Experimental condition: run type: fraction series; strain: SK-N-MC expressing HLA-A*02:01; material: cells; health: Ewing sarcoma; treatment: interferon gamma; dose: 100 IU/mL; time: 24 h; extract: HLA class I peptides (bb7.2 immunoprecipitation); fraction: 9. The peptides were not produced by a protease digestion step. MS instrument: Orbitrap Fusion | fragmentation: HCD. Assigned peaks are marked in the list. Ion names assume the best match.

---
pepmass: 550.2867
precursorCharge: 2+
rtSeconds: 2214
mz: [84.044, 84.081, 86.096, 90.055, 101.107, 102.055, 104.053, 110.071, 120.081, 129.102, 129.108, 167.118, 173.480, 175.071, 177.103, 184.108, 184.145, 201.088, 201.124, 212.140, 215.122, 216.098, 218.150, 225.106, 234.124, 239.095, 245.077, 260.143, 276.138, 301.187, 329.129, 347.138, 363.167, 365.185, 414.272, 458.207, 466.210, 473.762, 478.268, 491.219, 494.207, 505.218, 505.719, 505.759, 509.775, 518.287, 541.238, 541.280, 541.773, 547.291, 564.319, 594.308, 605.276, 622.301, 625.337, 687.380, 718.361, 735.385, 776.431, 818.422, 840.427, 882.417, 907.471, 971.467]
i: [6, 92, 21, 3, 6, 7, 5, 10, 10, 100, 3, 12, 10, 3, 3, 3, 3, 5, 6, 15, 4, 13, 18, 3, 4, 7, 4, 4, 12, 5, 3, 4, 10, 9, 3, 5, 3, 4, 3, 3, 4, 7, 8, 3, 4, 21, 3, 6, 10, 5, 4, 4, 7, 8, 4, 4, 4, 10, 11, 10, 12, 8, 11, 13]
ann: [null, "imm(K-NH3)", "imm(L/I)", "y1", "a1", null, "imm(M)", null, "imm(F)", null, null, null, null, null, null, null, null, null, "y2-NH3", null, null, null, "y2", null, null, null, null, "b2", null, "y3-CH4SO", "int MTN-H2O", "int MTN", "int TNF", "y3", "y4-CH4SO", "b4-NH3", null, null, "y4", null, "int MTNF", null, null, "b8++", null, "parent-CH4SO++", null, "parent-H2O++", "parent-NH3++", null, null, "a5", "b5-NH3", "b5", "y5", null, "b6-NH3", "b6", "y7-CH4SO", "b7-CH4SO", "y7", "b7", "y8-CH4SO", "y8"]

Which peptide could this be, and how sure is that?
#1 KMTNFIM(ox)KA, 99%